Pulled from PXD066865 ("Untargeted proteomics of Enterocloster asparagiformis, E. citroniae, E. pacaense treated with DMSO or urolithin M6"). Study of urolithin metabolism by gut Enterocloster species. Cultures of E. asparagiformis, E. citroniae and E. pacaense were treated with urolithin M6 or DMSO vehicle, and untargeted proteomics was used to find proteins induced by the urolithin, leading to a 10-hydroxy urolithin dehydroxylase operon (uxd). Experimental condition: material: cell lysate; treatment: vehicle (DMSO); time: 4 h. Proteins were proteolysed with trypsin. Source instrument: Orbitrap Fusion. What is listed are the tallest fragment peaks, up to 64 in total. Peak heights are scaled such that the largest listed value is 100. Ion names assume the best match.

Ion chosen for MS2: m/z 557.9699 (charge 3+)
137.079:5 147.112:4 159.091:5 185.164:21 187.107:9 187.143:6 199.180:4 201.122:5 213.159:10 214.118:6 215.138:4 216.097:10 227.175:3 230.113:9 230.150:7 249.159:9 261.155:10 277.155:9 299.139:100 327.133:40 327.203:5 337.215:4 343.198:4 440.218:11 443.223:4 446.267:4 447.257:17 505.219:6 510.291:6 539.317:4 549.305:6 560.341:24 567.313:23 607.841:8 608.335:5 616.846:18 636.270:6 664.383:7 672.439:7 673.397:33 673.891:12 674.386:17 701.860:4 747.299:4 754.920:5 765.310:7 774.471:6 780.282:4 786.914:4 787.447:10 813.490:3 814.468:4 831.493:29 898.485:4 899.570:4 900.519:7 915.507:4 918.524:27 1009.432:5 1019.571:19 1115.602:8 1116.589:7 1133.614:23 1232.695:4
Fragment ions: y1 (147.112), y2 (261.155), y3 (447.257), y4 (560.341), y5²⁺ (337.215), y6 (774.471), y7 (831.493), y8 (918.524), y9 (1019.571), y9²⁺ (510.291), y10 (1133.614), y10²⁺ (567.313), y11²⁺ (616.846), y13²⁺ (754.920), b2 (327.133), b3 (440.218), y7-H2O (813.490), y7-NH3 (814.468), y8-H2O (900.519), y10-H2O (1115.602), y10-NH3 (1116.589), y11-H2O²⁺ (607.841), y11-NH3²⁺ (608.335), y12-H2O²⁺ (664.383), a2 (299.139), int(LV-CO) (185.164), int(TI-CO) (187.143), int(IL-CO) (199.180), int(LV) (213.159), int(VN) (214.118), int(TI) (215.138), int(NT) (216.097), int(IL) (227.175), int(YL-CO) (249.159), int(YL) (277.155), int(LVN) (327.203)
Peptide: YYLVNTSGTILK(+58.01)NK
Probability correct: 0.75
Competing matches: none of these [0.25]